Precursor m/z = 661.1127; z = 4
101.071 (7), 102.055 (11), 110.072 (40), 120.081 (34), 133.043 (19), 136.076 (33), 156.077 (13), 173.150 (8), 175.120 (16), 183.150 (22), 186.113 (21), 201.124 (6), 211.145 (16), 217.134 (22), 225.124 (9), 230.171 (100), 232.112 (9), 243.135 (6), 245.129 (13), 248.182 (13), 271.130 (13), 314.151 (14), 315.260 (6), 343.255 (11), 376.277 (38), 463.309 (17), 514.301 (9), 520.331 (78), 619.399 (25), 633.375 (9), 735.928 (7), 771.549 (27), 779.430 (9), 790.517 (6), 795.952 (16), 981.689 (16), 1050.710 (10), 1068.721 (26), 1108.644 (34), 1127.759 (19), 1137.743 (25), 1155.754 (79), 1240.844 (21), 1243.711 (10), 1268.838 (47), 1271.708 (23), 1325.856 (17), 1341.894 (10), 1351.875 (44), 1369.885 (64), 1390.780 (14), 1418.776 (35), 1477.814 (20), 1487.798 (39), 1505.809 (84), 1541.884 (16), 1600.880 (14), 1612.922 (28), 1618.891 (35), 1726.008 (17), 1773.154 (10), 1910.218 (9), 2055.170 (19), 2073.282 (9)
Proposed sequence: (+229.16)-QETYK(+229.16)YFSLPFC(+57.02)VGSK(+229.16) (high, 99%)
Elemental formula: C115[13C]12H192N23[15N]3O32S | Mass error: -0.5 ppm | Matched intensity: 45% | Protein's organism: Homo sapiens | Neutral mass: 2640.422 Da | Residues whose order the peaks leave open: Q1-K5, P10-F11
Interpreted peaks:
101.071 7 imm Q
102.055 11 imm E
110.072 40 ?
120.081 34 imm F
133.043 19 imm C(cam)
136.076 33 imm Y
156.077 13 ?
173.150 8 ?
175.120 16 ?
183.150 22 ?
186.113 21 ?
201.124 6 ?
211.145 16 ?
217.134 22 ?
225.124 9 ?
230.171 100 whole tag
232.112 9 ?
243.135 6 ?
245.129 13 ?
248.182 13 ?
271.130 13 ?
314.151 14 ?
315.260 6 ?
343.255 11 ?
376.277 38 y1
463.309 17 y2
514.301 9 ?
520.331 78 y3
619.399 25 y4
633.375 9 ?
735.928 7 ?
771.549 27 ?
779.430 9 y5
790.517 6 ?
795.952 16 ?
981.689 16 ?
1050.710 10 ?
1068.721 26 ?
1108.644 34 b5
1127.759 19 ?
1137.743 25 ?
1155.754 79 ?
1240.844 21 ?
1243.711 10 a6
1268.838 47 ?
1271.708 23 b6
1325.856 17 ?
1341.894 10 ?
1351.875 44 ?
1369.885 64 ?
1390.780 14 a7
1418.776 35 b7
1477.814 20 a8
1487.798 39 b8-H2O
1505.809 84 b8
1541.884 16 ?
1600.880 14 b9-H2O
1612.922 28 ?
1618.891 35 b9
1726.008 17 ?
1773.154 10 ?
1910.218 9 ?
2055.170 19 ?
2073.282 9 ?

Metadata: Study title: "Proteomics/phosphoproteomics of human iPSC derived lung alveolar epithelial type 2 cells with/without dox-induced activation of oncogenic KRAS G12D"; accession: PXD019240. Sample: Homo sapiens. Sample conditions: strain: iPSC line with NKX2-1 GFP and SFTPC tdTomato reporters; material: iPSC-derived alveolar epithelial type 2 cells; genotype: doxycycline-inducible KRAS G12D in AAVS1; extract: whole proteome; tmt mix: doxycycline vs vehicle. enzyme=trypsin. Run on Q Exactive HF-X. Peaks come from MaxQuant's processed lists, in which most multiply charged fragments are given as 1+.